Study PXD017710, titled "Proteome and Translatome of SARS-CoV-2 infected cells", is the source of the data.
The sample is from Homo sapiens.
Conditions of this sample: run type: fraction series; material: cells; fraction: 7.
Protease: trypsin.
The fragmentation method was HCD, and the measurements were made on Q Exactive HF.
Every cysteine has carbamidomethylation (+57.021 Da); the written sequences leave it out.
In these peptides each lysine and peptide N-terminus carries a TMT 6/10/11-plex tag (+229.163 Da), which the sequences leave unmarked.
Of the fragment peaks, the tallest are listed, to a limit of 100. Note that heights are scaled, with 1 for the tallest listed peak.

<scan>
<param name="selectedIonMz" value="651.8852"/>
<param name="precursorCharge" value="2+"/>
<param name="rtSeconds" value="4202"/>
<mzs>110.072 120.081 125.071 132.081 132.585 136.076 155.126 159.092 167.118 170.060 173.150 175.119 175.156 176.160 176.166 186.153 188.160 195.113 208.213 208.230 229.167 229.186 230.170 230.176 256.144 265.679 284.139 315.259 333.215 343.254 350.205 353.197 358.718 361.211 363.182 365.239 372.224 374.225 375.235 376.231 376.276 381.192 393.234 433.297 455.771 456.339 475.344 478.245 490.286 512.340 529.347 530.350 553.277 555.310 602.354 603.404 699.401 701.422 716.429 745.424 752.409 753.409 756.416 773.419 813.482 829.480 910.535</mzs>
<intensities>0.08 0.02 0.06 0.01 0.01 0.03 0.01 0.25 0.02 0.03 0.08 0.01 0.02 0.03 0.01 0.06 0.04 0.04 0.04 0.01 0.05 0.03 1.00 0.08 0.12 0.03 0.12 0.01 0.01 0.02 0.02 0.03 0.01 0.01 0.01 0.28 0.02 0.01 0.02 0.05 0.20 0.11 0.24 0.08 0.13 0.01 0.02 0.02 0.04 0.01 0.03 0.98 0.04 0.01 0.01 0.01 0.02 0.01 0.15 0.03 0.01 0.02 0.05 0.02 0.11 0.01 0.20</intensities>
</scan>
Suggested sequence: YPPWPGK, probability 99%
PTMs: only the fixed ones
Theoretical neutral mass: 1301.7538 Da
Precursor error: +1.6 ppm
Explained intensity: 79%
Cleavages seen: 6 of 6
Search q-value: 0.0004
Source protein: Cytokine-like nuclear factor N-PAC (GLYR1, Q49A26)
Species: Homo sapiens
Observed mass: 1301.756 Da
Annotated peaks:
136.08 imm. Y
159.09 imm. W
167.12 internal-PP-CO
195.11 internal-PP
230.17 tag ion
256.14 internal-PW-CO
284.14 internal-PW
350.21 y4-NH3^2
358.72 y4^2
365.24 a1
376.28 y1
381.19 internal-PPW
393.23 b1
433.30 y2
455.77 y6^2
478.25 internal-PPWP
490.29 b2
512.34 y3-H2O
530.35 y3
699.40 y4-NH3
716.43 y4
745.42 a4
773.42 b4
813.48 y5
910.54 y6